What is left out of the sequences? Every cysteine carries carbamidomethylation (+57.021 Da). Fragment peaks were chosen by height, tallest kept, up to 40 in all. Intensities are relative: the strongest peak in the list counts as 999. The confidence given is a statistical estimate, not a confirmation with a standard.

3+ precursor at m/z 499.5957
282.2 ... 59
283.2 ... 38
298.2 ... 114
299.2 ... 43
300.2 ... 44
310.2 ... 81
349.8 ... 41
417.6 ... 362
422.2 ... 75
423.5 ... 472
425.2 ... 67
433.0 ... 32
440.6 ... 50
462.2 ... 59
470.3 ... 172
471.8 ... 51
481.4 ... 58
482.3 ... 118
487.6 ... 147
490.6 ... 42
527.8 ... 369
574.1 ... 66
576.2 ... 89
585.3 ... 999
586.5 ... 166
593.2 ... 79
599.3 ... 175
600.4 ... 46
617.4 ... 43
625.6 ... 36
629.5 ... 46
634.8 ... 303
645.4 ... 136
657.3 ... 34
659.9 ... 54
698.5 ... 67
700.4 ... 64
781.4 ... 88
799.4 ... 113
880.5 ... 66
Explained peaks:
298.2: y(2)
470.3: y(4)
599.3: y(5)
698.5: y(6)
349.8: y(6)++
417.6: y(7)++
527.8: y(9)++
585.3: y(10)++
634.8: y(11)++
423.5: y(11)+++
799.4: b(7)
576.2: y(10)-H2O++
310.2: b(3)-H2O
425.2: b(4)-H2O
482.3: b(5)-H2O
645.4: b(6)-H2O
781.4: b(7)-H2O
880.5: b(8)-H2O
Proposed sequence: EVVDGYK[+8.0142]VEGDLR[+10.0083]
Reliability: 0.99
Theoretical neutral mass: 1495.7637 Da
Precursor error: +1.0 ppm
Matched intensity: 74%
Backbone bonds with an ion: 8 of 12
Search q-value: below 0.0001
Taxon: Staphylococcus aureus

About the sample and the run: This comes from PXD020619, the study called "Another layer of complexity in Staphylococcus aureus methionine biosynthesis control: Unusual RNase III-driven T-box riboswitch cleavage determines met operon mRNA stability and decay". The sample was prepared from Staphylococcus aureus subsp. aureus str. Newman. Peptides were generated by digestion with trypsin. Peptide fragmentation: CID. Expect fragment mass errors of up to 0.5 m/z.